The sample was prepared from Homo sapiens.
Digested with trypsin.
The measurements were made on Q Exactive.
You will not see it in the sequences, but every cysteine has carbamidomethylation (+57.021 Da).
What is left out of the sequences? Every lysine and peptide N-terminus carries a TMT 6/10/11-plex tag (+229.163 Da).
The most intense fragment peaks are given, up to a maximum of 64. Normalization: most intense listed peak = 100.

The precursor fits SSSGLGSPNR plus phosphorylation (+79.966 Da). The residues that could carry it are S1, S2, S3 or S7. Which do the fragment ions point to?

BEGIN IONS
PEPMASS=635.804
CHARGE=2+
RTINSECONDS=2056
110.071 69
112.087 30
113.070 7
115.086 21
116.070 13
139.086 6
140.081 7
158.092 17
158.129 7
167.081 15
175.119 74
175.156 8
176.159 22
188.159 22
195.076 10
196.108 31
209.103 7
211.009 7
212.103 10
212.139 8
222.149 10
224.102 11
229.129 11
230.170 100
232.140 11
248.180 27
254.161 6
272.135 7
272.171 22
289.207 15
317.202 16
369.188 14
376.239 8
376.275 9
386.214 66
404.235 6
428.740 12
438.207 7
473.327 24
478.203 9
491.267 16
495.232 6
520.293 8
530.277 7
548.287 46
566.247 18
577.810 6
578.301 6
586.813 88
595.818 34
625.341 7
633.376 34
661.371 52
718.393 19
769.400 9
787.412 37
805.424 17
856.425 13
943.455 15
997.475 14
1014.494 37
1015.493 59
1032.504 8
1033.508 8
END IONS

Judged by b4 at 548.287, b5 at 661.371 and b6 at 718.393, the fit is to S7 and not to S3. b4 at 548.287, b5 at 661.371 and b6 at 718.393 can be matched with the modification on S7, but not with it on S2. There is a fit between b4 at 548.287, b5 at 661.371 and b6 at 718.393 and S7, and none between b4 at 548.287, b5 at 661.371 and b6 at 718.393 and S1. The modification is assigned to S7: SSSGLGS(ph)PNR.

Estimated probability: 0.99
Annotation: y1 = 175.119 | y3 = 386.214 | b1 = 317.202 | b2 = 404.235 | b3 = 491.267 | b4 = 548.287 | b5 = 661.371 | b6 = 718.393 | y1-NH3 = 158.092 | y2-NH3 = 272.135 | y3-NH3 = 369.188 | y6-H3PO4 = 625.341 | y8-H3PO4 = 769.400 | y9-H3PO4 = 856.425 | b4-H2O = 530.277 | b7-H3PO4 = 787.412 | a1 = 289.207 | a2 = 376.239 | a4 = 520.293 | a5 = 633.376 | prec-H3PO4^2+ = 586.813 | imm. R-NH3 = 112.087 | intact tag = 230.170